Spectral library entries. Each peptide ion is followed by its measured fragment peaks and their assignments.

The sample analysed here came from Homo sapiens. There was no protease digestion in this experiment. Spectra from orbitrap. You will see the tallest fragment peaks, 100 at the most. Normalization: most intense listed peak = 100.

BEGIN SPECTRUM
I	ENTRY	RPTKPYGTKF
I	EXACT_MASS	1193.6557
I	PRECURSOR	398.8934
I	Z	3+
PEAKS
84.043 <7>
84.082 <41> = immonium K-17
86.097 <14>
91.055 <2>
98.060 <2>
102.055 <2>
107.049 <3>
110.071 <5>
112.087 <6> = immonium R-17
115.087 <3>
116.071 <4>
120.081 <100> = immonium F
129.055 <2>
129.102 <95>
136.076 <22> = immonium Y
140.082 <2>
142.106 <4>
145.104 <2>
157.109 <9>
166.086 <28> = y1
169.097 <9>
182.081 <4>
186.123 <2>
195.112 <4>
199.108 <2>
212.139 <7>
218.169 <2>
227.171 <4>
230.150 <11>
233.129 <12>
237.135 <4> = b2-17
254.161 <22> = b2
261.123 <6>
269.160 <5> = int(GTK-18)
276.685 <2>
281.197 <11>
287.170 <3> = int(GTK)
290.681 <6> = b5^2+
293.171 <2>
294.182 <8> = y2
304.851 <34>
305.180 <2>
311.183 <2>
318.146 <2> = int(PYG)
321.684 <2>
327.210 <5> = a3
337.196 <2> = b3-18
348.174 <5> = y6-17^2+
364.213 <5>
372.239 <12>
383.894 <3>
383.952 <2>
385.230 <2>
390.215 <2>
393.219 <3> = parent-17^3+
393.550 <5>
401.182 <2>
416.833 <2>
419.192 <5> = int(PYGT)
428.245 <2>
439.275 <2>
442.239 <2> = b8-18^2+
442.745 <3>
452.250 <14> = y4
459.762 <2>
465.293 <2> = b4-18
466.281 <10> = b4-17
483.303 <41> = b4
493.284 <2>
500.301 <6>
506.293 <2> = b9-18^2+
515.794 <3>
524.802 <2>
542.207 <3>
545.303 <2>
547.289 <3> = int(PYGTK)
556.317 <5>
557.323 <15>
565.302 <4>
615.315 <17> = y5
627.357 <7>
628.359 <30>
642.355 <5>
709.409 <14>
712.365 <30> = y6
715.425 <11> = a6
725.409 <38> = b6-18
739.402 <2>
743.413 <2> = b6
768.447 <23>
781.423 <3>
796.448 <25>
800.440 <3> = b7
857.479 <2>
873.491 <12>
883.476 <2> = b8-18
901.478 <3>
1029.578 <12> = b9
1047.591 <44>
1194.669 <59> = parent
END SPECTRUM
Match confidence: near certain, 99%

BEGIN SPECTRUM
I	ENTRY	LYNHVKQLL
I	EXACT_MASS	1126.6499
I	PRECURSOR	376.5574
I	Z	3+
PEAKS
84.045 <4> = immonium Q-17
84.082 <12> = immonium K-17
86.060 <8>
86.097 <100> = immonium L/I
87.056 <1> = immonium N
98.032 <21>
101.071 <4> = immonium Q
102.055 <1>
107.049 <3>
110.071 <10> = immonium H
120.081 <10>
129.102 <16>
132.102 <11> = y1
136.076 <42> = immonium Y
147.044 <2>
166.086 <1>
170.118 <3>
182.082 <5>
186.124 <3>
193.050 <54>
197.129 <1>
199.181 <2>
202.105 <5>
220.249 <1>
224.111 <2>
231.054 <2>
233.092 <2>
237.091 <2>
237.136 <3>
243.087 <2>
245.186 <3> = y2
245.982 <6>
249.159 <7> = a2
260.148 <4>
261.087 <2>
263.993 <3>
279.113 <2>
285.097 <1>
289.692 <2>
298.102 <6>
300.124 <2>
302.045 <3>
313.155 <1>
316.113 <5>
329.102 <3>
331.159 <20>
340.112 <15>
351.177 <2> = int(NHV)
356.229 <1> = int(VKQ)
357.966 <9>
358.075 <2>
358.122 <44>
358.172 <1>
367.198 <3>
369.238 <4> = y6^2+
385.700 <3>
386.728 <2>
392.147 <1>
394.983 <5>
397.161 <1>
398.147 <1>
403.253 <1>
409.230 <1>
411.217 <1>
415.173 <8> = int(YNH)
426.257 <3> = y7^2+
433.733 <2> = b7-17^2+
445.207 <4>
476.274 <3>
487.172 <6>
499.276 <1> = y8-17^2+
501.336 <5> = y4
503.210 <3>
507.790 <3> = y8^2+
514.241 <4> = int(YNHV)
546.368 <1>
555.220 <3>
589.320 <2>
600.411 <2> = y5
605.217 <7>
627.324 <1> = b5
642.332 <1>
658.365 <2>
692.422 <4>
735.360 <1>
737.461 <4> = y6
751.383 <21>
753.372 <2>
770.400 <3>
838.460 <7>
855.480 <8> = a7
883.478 <9> = b7
968.564 <5>
1127.667 <8>
END SPECTRUM
Match confidence: near certain, 99%

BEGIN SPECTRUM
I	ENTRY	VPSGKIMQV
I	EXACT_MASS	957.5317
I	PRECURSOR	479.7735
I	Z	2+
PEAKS
70.065 <75> = immonium P
72.081 <49> = immonium V
74.061 <3>
84.045 <6> = immonium Q-17
84.081 <15> = immonium K-17
86.097 <33> = immonium L/I
87.056 <3>
101.071 <3> = immonium Q
102.055 <3>
104.053 <13> = immonium M
110.072 <7>
118.086 <5> = y1
120.081 <15>
129.066 <2>
129.102 <24>
132.102 <4>
136.075 <30>
147.076 <2>
149.104 <4>
157.061 <3>
157.097 <5>
165.055 <8>
166.086 <2>
169.061 <4>
169.133 <13> = a2
173.129 <1>
175.071 <3>
182.081 <14>
186.087 <6>
186.124 <3> = int(GK)
197.128 <11> = b2
200.140 <1>
207.113 <1>
217.965 <6>
223.107 <6>
226.118 <2>
228.133 <7> = y2-18
229.117 <6> = y2-17
235.111 <1>
246.143 <4> = y2
251.102 <1>
259.141 <1>
260.106 <3> = int(MQ)
265.120 <4>
272.086 <1>
273.155 <5> = int(SGK)
279.096 <1>
283.668 <1>
310.175 <3>
319.110 <1>
331.098 <9>
349.193 <2>
368.226 <1>
369.177 <9>
370.208 <7> = int(PSGK)
377.186 <4> = y3
381.118 <1>
386.240 <9> = int(SGKI)
397.718 <2>
399.128 <4>
407.235 <2>
407.729 <2>
450.188 <1>
454.229 <1>
461.086 <1>
462.078 <1>
462.229 <1>
465.278 <5>
469.271 <1> = b5
482.256 <1>
483.295 <7> = int(PSGKI)
497.755 <1>
517.279 <8>
558.303 <1>
591.345 <2>
594.325 <11>
614.332 <5> = int(PSGKIM)
620.335 <2>
628.307 <3>
631.360 <4>
645.337 <4>
659.336 <3>
661.347 <2>
675.386 <10> = y6
693.386 <4>
713.395 <2> = b7
725.367 <7>
732.404 <1>
742.386 <15>
745.394 <5> = y7-17
760.396 <8>
762.415 <32> = y7
763.230 <2>
772.411 <9>
776.405 <15>
841.459 <1> = b8
842.444 <19> = y8-17
859.469 <100> = y8
935.463 <1>
958.511 <10>
END SPECTRUM
Match confidence: near certain, 99%

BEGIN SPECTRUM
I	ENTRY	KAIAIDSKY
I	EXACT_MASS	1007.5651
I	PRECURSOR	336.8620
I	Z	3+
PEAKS
70.066 <3>
72.082 <2>
84.045 <1>
84.081 <45> = immonium K-17
86.097 <100> = immonium L/I
101.108 <2> = a1
104.071 <1>
110.072 <2>
120.081 <5>
129.102 <67>
136.075 <6> = immonium Y
147.112 <1>
155.118 <11>
157.134 <2> = int(AI-28)
165.054 <1>
172.144 <1> = a2
175.071 <9>
182.081 <1> = y1
182.128 <3> = b2-18
183.113 <2> = b2-17
185.128 <2> = int(AI)
197.164 <2>
198.123 <4> = int(SK-18)
200.139 <2> = b2
203.102 <2>
216.134 <14> = int(SK)
226.118 <7>
234.145 <1>
243.181 <2>
254.151 <1>
256.166 <2> = int(AIA)
267.144 <2>
271.176 <8>
280.165 <1>
285.229 <2> = a3
293.151 <2> = y2-17
295.140 <3>
295.213 <5> = b3-18
296.195 <2> = b3-17
310.176 <10> = y2
313.150 <7> = int(DSK-18)
313.223 <8> = b3
319.140 <1>
331.161 <2> = int(DSK)
349.172 <2>
356.265 <8> = a4
366.249 <5> = b4-18
367.233 <3> = b4-17
384.260 <63> = b4
397.207 <11> = y3
494.225 <4> = y4-18
497.345 <2> = b5
512.234 <19> = y4
532.432 <1>
1008.576 <6> = parent
END SPECTRUM
Match confidence: near certain, 99%